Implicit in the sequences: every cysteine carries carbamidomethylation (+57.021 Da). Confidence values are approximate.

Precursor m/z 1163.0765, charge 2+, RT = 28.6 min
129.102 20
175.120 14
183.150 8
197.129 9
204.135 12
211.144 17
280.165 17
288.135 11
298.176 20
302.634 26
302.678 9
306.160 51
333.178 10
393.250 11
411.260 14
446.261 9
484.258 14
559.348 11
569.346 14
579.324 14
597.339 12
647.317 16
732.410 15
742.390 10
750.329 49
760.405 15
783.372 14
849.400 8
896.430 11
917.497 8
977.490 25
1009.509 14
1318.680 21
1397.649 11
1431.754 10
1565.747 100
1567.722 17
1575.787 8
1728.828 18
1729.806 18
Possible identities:
1. LPVTWYPASFADKVPMTDMR: confident
Molecular formula: C107H161N25O29S2 | Mass error: +2.2 ppm | Matched intensity: 71% | Protein: Fibronectin type III-like domain-containing protein (LOC100820868, A0A0Q3EAL0) | Protein positions: 587-606 | Taxon: Brachypodium distachyon | Order not shown by the fragments: L1-P2, V3-T4, P7-A8, S9-D12, P15-D18
Annotated peaks: 175.120 y_1; 306.160 y_2; 750.329 y_6; 849.400 y_7; 977.490 y_8; 1397.649 y_12; 1565.747 y_14; 783.372 y_14(2+); 1728.828 y_15; 211.144 b_2; 411.260 b_4; 597.339 b_5; 760.405 b_6; 393.250 b_4-H2O; 579.324 b_5-H2O; 742.390 b_6-H2O; 183.150 a_2; 569.346 a_5; 732.410 a_6; 197.129 internal PV; 280.165 internal PVT-H2O; 288.135 internal TW; 298.176 internal PVT; 484.258 internal PVTW; 647.317 internal PVTWY

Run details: The sample derives from Brachypodium distachyon. The study looks for proteins that interact with the Brachypodium distachyon Regulator of Stress and Flowering protein (BdRFS) in healthy leaf tissue. An N-terminally His-SUMO-tagged BdRFS, truncated by its first 45 residues to make it soluble, was used as bait for co-immunoprecipitation, and the eluted proteins were identified by LC-MS/MS. Recorded for this sample: material: leaf; health: healthy; extract: co-immunoprecipitation eluate, in-gel trypsin digest. Digestion enzyme: trypsin. Acquisition details: instrument Q Exactive HF, fragmentation HCD.